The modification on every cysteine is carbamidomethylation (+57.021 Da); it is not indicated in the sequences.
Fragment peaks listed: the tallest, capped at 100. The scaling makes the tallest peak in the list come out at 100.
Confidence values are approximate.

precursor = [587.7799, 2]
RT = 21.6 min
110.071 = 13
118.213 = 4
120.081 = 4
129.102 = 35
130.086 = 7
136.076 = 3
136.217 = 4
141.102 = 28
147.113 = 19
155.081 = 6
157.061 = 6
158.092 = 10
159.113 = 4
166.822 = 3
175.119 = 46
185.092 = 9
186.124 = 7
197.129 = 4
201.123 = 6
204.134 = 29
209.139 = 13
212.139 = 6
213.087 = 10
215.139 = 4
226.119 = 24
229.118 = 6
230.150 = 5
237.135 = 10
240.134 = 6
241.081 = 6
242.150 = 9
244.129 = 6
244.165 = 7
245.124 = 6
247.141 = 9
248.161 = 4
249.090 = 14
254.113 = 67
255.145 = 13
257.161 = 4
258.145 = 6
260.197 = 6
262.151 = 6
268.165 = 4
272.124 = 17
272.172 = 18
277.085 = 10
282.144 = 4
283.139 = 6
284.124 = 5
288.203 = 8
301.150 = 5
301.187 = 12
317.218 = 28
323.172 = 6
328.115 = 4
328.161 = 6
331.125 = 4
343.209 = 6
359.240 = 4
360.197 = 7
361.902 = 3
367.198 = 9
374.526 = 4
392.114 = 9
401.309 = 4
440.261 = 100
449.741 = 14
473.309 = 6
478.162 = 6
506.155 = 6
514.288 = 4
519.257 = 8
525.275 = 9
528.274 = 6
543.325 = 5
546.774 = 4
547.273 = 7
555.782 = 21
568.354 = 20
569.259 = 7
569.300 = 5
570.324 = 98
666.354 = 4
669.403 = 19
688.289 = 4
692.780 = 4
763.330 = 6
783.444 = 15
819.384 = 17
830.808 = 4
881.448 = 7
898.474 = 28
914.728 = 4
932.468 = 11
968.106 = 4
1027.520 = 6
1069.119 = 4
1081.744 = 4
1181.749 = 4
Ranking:
1. M[+15.9949]EDNTKPAPR [0.99]
Backbone bonds with an ion: 9 of 9
Species: Homo sapiens
Measured neutral mass: 1173.545 Da
Order not fixed by the main ion series: none
What each peak is:
y1-NH3	158.092
y1	175.119
b2-CH4SO	213.087
a2	249.090
y2-NH3	255.145
y2	272.172
b2	277.085
b3-CH4SO	328.115
internal-DNT	331.125
y3	343.209
b3	392.114
y4	440.261
y8(2+)	449.741
a4	478.162
b4	506.155
precursor-CH4SO(2+)	555.782
y5	568.354
y6	669.403
y7	783.444
y8-NH3	881.448
y8	898.474
y9	1027.520

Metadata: Sample origin: Homo sapiens. Recorded for this sample: clinical group: histologically normal; time: adult; material: testis; extract: SDS-PAGE gel protein fractionation; method: gel fractionation, LTQ Orbitrap Elite; fraction: 14. Note that fragmentation was by HCD.